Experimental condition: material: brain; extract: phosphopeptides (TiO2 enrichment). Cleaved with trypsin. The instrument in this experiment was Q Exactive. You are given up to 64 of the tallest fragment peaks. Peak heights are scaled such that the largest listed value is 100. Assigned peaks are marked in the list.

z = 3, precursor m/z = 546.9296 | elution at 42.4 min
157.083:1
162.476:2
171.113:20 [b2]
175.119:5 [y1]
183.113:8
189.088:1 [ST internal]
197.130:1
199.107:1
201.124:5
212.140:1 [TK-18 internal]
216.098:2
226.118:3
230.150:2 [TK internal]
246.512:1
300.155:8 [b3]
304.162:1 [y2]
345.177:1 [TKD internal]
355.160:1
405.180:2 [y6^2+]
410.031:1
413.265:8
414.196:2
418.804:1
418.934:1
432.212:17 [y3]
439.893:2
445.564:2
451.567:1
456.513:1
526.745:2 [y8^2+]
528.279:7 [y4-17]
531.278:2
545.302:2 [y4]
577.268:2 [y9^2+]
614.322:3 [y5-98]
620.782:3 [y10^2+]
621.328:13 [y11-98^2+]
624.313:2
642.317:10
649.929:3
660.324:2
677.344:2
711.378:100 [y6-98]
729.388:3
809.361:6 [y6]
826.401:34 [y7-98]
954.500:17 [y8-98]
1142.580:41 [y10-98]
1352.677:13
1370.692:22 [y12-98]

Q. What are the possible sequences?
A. GLEVSTKDPS(+79.97)LQER (0.99)

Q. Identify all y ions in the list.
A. y1, y2, y3, y4, y6, y8, y9 and y10.